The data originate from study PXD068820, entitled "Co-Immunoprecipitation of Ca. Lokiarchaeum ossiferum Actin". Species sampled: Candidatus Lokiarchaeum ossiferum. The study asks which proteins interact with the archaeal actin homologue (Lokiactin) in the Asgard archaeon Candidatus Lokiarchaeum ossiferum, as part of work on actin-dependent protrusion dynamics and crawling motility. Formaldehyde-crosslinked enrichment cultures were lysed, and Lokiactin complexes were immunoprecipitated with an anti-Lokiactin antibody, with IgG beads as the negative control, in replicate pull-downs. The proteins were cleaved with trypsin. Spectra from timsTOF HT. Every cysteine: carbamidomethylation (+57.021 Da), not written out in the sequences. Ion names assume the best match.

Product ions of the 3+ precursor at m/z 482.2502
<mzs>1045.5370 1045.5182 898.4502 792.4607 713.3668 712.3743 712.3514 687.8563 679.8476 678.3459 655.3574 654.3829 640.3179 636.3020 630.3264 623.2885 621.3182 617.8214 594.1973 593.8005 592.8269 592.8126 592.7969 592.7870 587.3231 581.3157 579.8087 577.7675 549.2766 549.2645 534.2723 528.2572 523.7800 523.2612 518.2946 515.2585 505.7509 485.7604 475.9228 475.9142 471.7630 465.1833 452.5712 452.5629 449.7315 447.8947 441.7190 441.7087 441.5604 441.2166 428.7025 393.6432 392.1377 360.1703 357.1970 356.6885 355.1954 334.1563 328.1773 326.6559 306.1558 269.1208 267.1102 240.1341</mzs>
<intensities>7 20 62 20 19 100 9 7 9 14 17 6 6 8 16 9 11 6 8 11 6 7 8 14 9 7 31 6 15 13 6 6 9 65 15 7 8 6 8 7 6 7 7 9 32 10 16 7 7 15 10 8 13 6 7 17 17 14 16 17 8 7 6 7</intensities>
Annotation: 518.2946 (y4); 655.3574 (y5); 328.1773 (y5++); 712.3743 (y6); 356.6885 (y6++); 898.4502 (y7); 449.7315 (y7++); 1045.5182 (y8); 523.2612 (y8++); 579.8087 (y9++); 630.3264 (y10++); 441.2166 (y7-NH3++); 621.3182 (y10-H2O++); 678.3459 (y11-H2O++); 269.1208 (b3-H2O); 267.1102 (int HE); 334.1563 (int FW); 441.7190 (y7-NH3++ isotope)
Candidates: {"ANTIFWGHELTR": "99%"}
Mods: none
Monoisotopic mass: 1443.7259 Da
Mass error: +2.0 ppm
Share of listed intensity explained: 53%
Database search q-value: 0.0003
Neutral mass: 1443.729 Da
Residues the ladder does not order: A1-N2, E9-R12